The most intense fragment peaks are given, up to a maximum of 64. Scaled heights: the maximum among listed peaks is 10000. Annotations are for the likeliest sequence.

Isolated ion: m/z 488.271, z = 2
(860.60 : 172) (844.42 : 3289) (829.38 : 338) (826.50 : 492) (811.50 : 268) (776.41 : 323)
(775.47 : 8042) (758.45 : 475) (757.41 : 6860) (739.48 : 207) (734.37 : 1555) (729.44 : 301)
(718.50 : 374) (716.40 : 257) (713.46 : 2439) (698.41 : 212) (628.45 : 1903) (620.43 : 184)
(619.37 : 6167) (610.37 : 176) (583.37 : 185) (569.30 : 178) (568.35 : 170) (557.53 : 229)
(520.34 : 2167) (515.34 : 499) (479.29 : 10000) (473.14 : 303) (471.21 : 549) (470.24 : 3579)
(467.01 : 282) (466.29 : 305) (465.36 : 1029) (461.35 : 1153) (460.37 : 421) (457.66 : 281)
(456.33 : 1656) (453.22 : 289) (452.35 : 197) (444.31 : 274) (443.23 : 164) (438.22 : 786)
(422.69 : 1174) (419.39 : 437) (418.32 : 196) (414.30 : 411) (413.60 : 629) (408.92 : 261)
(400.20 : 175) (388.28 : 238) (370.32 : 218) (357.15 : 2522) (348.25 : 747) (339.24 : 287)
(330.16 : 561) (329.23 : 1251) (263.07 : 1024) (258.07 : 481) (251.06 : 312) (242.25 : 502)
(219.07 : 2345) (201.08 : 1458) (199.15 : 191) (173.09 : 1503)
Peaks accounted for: 219.07 [y(2)], 348.25 [y(3)], 461.35 [y(4)], 619.37 [y(6)], 734.37 [y(7)], 242.25 [b(2)], 357.15 [b(3)], 414.30 [b(4)], 515.34 [b(5)], 628.45 [b(6)], 757.41 [b(7)], 844.42 [b(8)], 422.69 [b(8)^2+], 201.08 [y(2)-H2O], 716.40 [y(7)-H2O], 829.38 [y(8)-H2O], 339.24 [b(3)-H2O], 739.48 [b(7)-H2O], 826.50 [b(8)-H2O], 329.23 [a(3)], 729.44 [a(7)], 479.29 [precursor-H2O^2+], 620.43 [y(6) isotope], 758.45 [b(7) isotope]
Possible sequences:
  KLDGTLESL (confidence 99%)
PTMs: none | Molecular formula: C42H74N10O16 | Bonds covered: 7 of 8 | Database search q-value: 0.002 | Measured neutral mass: 974.527 Da | Cleavage: one end was not made by the enzyme | Order not shown by the fragments: K1-L2

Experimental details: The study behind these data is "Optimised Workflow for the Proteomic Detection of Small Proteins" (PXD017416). Conditions of this sample: organism: Bacillus subtilis; strain: 168 trp+; material: cells; extract: Arg-C digest; method: LTQ Orbitrap Elite, CID. The data were collected using CID fragmentation. Fragment tolerance: 0.5 m/z.